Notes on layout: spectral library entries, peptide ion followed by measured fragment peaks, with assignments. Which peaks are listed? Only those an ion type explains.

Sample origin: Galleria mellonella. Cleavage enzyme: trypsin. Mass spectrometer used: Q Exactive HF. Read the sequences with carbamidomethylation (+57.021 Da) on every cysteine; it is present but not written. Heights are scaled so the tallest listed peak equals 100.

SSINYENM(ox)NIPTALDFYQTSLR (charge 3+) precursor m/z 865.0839
228.14	7	int IN
262.09	9	int NM(ox)
264.13	7	int YQ-CO
270.15	26	b3-H2O
292.13	7	int YQ
375.24	8	y3
376.13	6	int NM(ox)N
402.20	7	b4
476.28	16	y4
489.22	8	int NM(ox)NI
498.26	15	int PTALD
505.17	6	int ENM(ox)N
565.27	8	b5
604.34	21	y5
706.36	8	y12^2+
767.41	30	y6
914.47	47	y7
955.39	6	b8
1012.48	7	y8-NH3
1029.50	53	y8
1125.55	6	y9-NH3
1142.58	27	y9
1182.52	11	b10
1213.62	25	y10
1314.68	13	y11
1393.72	19	y12-H2O
1411.73	100	y12
Probability correct: 99%

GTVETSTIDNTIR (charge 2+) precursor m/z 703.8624
201.12	11	int TV
213.09	7	int ET-H2O
229.12	20	int VE
231.10	3	int ET
240.13	47	b3-H2O
258.15	8	b3
271.18	3	y2-NH3
288.20	5	y2
312.16	3	int TVE-H2O
330.17	8	int TVE
359.19	6	a4
369.18	6	b4-H2O
387.19	7	b4
389.25	5	y3
444.21	3	int TIDN
460.24	3	y8^2+
470.22	5	b5-H2O
486.27	4	y4-NH3
488.24	4	b5
503.29	44	y4
601.30	4	y5-NH3
615.82	2	y11-H2O^2+
616.32	2	y11-H2O^2+ M+1
618.32	47	y5
731.40	35	y6
814.44	3	y7-H2O
832.45	42	y7
901.48	4	y8-H2O
919.49	88	y8
1002.52	7	y9-H2O
1020.53	100	y9
1131.57	20	y10-H2O
1149.58	60	y10
1230.63	2	y11-H2O
1248.64	7	y11
Probability correct: 99%

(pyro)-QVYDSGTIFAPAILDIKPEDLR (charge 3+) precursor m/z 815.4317
203.07	10	int DS
227.10	8	int PE
227.18	16	int IL
240.14	11	int APA
251.10	11	int YD-CO
279.10	44	int YD
282.18	15	int PAI
288.20	100	y2
342.20	14	int ILD
348.12	12	int YDS-H2O
353.22	9	int APAI
366.13	21	int YDS
374.17	12	b3
395.27	8	int PAIL
489.20	23	b4
510.30	21	int PAILD
576.23	27	b5
615.24	11	b6-H2O
629.32	57	y5
690.40	69	y12^2+
716.29	18	b7-H2O
725.92	23	y13^2+
757.42	29	y6
799.45	17	y14^2+
799.95	20	y14^2+ M+1
870.50	34	y7
985.53	46	y8
1098.61	59	y9
1211.71	16	y10
1379.80	57	y12
Probability correct: 99%

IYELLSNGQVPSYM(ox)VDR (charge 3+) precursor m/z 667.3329
201.12	3	int LS
202.08	4	int SN
215.14	3	int EL-CO
227.18	4	int LL
228.14	2	int QV
243.13	4	int EL
249.16	23	a2
259.10	8	int SNG
277.16	16	b2
290.15	2	y2
293.11	10	int YE
300.13	4	int NGQ
356.22	4	int ELL
372.19	4	y3-NH3
387.16	4	int SNGQ
389.22	6	y3
406.20	33	b3
410.20	5	y7-CH4SO^2+
442.20	31	y7^2+
472.25	4	y4-CH4SO
483.22	3	y8-NH3^2+
491.29	5	a4
495.19	2	int PSYM(ox)
519.28	21	b4
536.25	5	y4
604.37	4	a5
632.37	9	b5
635.32	9	y5-CH4SO
699.31	9	y5
722.35	17	y6-CH4SO
786.35	18	y6
819.40	100	y7-CH4SO
865.39	5	y7-H2O
866.38	3	y7-NH3
883.40	78	y7
890.46	6	b8
918.47	7	y8-CH4SO
982.47	6	y8
1001.50	3	b9-NH3
1018.52	3	b9
Probability correct: 99%

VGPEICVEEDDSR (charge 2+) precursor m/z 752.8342
227.10	33	int PE
243.13	3	int EI
262.15	42	y2
274.12	3	int IC
284.12	28	int GPE
340.19	14	int PEI
355.20	8	a4
365.18	5	b4-H2O
377.18	11	y3
383.19	12	b4
397.21	9	int GPEI
492.21	6	y4
500.22	3	int PEIC
621.25	12	y5
665.79	5	y11-H2O^2+
674.79	16	y11^2+
750.29	38	y6
849.36	34	y7
992.37	9	y8-NH3
1009.39	100	y8
1122.47	47	y9
1251.52	14	y10
1405.59	3	y12
Probability correct: 99%